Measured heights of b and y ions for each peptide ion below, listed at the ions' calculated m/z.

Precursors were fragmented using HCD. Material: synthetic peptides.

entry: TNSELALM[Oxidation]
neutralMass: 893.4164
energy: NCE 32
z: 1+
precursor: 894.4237
masses: [166.053, 279.137, 216.098, 432.173, 545.257, 616.294, 350.174]
heights: [100, 97, 47, 39, 37, 36, 31]
ann: ["y1", "y2", "b2", "b4", "b5", "b6", "y3"]

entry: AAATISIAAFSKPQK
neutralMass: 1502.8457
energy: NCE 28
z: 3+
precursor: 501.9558
masses: [681.393, 143.081, 538.809, 645.874, 595.351, 876.494, 805.457, 734.420, 372.224, 716.912, 587.351, 1076.610, 214.119, 438.751, 495.293, 989.578, 315.166, 147.113, 403.232, 500.319, 367.713, 275.171, 428.250, 515.282, 628.366, 699.404, 1189.694]
heights: [100, 60, 54, 47, 44, 42, 30, 23, 19, 19, 17, 17, 14, 12, 11, 9, 7, 6, 5, 5, 4, 1, 1, 1, 1, 1, 1]
ann: ["y13++", "b2", "y10++", "y12++", "y11++", "y8", "y7", "y6", "y3", "y14++", "y5", "y10", "b3", "y8++", "y9++", "y9", "b4", "y1", "y7++", "y4", "y6++", "y2", "b5", "b6", "b7", "b8", "y11"]

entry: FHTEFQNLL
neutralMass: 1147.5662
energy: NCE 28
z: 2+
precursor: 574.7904
masses: [904.395, 790.352, 662.293, 452.701, 395.680, 515.225, 285.135, 245.186, 132.102, 1017.479, 509.243, 386.182, 331.650, 359.229]
heights: [100, 40, 27, 26, 17, 17, 15, 14, 13, 13, 10, 6, 2, 2]
ann: ["b7", "b6", "b5", "b7++", "b6++", "b4", "b2", "y2", "y1", "b8", "b8++", "b3", "b5++", "y3"]

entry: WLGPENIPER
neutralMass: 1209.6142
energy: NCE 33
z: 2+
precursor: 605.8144
masses: [911.458, 401.214, 175.119, 854.437, 1024.542, 628.341, 300.171, 427.722, 456.233, 514.298, 357.192, 757.384]
heights: [100, 25, 23, 22, 18, 11, 10, 10, 10, 8, 6, 6]
ann: ["y8", "y3", "y1", "y7", "y9", "y5", "b2", "y7++", "y8++", "y4", "b3", "y6"]

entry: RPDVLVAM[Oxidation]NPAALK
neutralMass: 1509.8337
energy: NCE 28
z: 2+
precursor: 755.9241
masses: [590.811, 147.113, 260.197, 369.188, 506.766, 1012.524, 555.292, 499.324, 626.329, 1251.651, 254.161, 331.234, 680.409, 1142.660, 751.446, 898.482, 1364.735, 449.744, 1180.614, 468.257, 581.341, 613.367, 682.871, 831.439, 376.227, 1257.687, 760.402, 1354.740]
heights: [100, 92, 88, 88, 88, 83, 71, 58, 58, 54, 46, 46, 42, 33, 25, 25, 25, 21, 21, 17, 17, 12, 12, 12, 8, 8, 4, 4]
ann: ["b11++", "y1", "y2", "b3", "b9++", "b9", "b10++", "y5", "b12++", "b12", "b2", "y3", "b6", "y11", "b7", "b8", "b13", "b8++", "b11", "b4", "b5", "y6", "b13++", "y8", "b7++", "y12", "y7", "y13"]

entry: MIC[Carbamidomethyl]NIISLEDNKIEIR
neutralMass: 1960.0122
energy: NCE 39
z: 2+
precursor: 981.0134
masses: [1216.653, 772.468, 1329.737, 175.119, 288.203, 405.162, 245.132, 887.495, 1016.537, 519.205, 1129.621, 632.289, 417.246, 530.330, 658.425]
heights: [100, 75, 67, 54, 52, 44, 41, 31, 28, 20, 18, 16, 13, 13, 12]
ann: ["y10", "y6", "y11", "y1", "y2", "b3", "b2", "y7", "y8", "b4", "y9", "b5", "y3", "y4", "y5"]

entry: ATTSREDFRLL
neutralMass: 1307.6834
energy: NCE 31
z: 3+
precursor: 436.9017
masses: [568.807, 619.330, 518.283, 548.355, 173.092, 245.186, 474.767, 663.382, 792.425, 132.102]
heights: [100, 40, 21, 21, 8, 2, 2, 2, 2, 1]
ann: ["y9++", "y10++", "y8++", "y4", "b2", "y2", "y7++", "y5", "y6", "y1"]

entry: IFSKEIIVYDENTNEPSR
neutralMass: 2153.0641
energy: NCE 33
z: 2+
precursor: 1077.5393
masses: [1224.513, 1323.581, 1436.665, 605.329, 718.413, 946.422, 1061.449, 359.204, 1549.749, 831.497, 261.160, 817.380, 348.192, 476.287, 930.566, 1678.792, 175.119, 488.246]
heights: [100, 93, 56, 53, 46, 40, 34, 30, 25, 22, 19, 14, 7, 7, 7, 6, 5, 4]
ann: ["y10", "y11", "y12", "b5", "b6", "y8", "y9", "y3", "y13", "b7", "b2", "y7", "b3", "b4", "b8", "y14", "y1", "y4"]

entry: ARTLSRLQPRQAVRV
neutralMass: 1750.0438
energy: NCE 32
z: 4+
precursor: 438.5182
masses: [463.780, 508.642, 413.256, 533.828, 572.352, 343.209, 393.907, 436.593, 444.293, 460.272, 477.286, 493.295, 118.086, 437.265, 442.277, 590.357]
heights: [100, 100, 80, 60, 60, 40, 40, 40, 40, 40, 40, 40, 20, 20, 20, 20]
ann: ["b8++", "y13+++", "y7++", "y9++", "y5", "b6++", "b10+++", "b11+++", "y4", "b12+++", "y8++", "b13+++", "y1", "y11+++", "b4", "b10++"]

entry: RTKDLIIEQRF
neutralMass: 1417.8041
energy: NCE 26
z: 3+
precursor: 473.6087
masses: [692.373, 364.227, 579.289, 450.246, 346.690, 307.685, 727.446, 614.362, 420.769, 501.278, 805.457, 386.251, 485.290, 251.143, 403.232, 322.187, 166.086, 258.156, 459.774, 840.530]
heights: [100, 85, 78, 37, 34, 31, 28, 26, 21, 18, 8, 7, 7, 6, 6, 3, 2, 1, 1, 1]
ann: ["y5", "b6++", "y4", "y3", "y5++", "b5++", "b6", "b5", "b7++", "b4", "y6", "b3", "b8++", "b4++", "y6++", "y2", "y1", "b2", "y7++", "b7"]

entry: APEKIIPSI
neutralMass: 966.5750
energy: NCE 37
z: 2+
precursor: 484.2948
masses: [316.187, 539.319, 132.102, 652.403, 219.134, 426.235, 169.097, 298.140, 448.776, 429.271, 836.488, 799.492, 670.450, 375.231, 896.545]
heights: [100, 72, 50, 50, 47, 35, 27, 17, 8, 7, 6, 5, 4, 1, 1]
ann: ["y3", "b5", "y1", "b6", "y2", "b4", "b2", "b3", "y8++", "y4", "b8", "y7", "y6", "b7++", "y8"]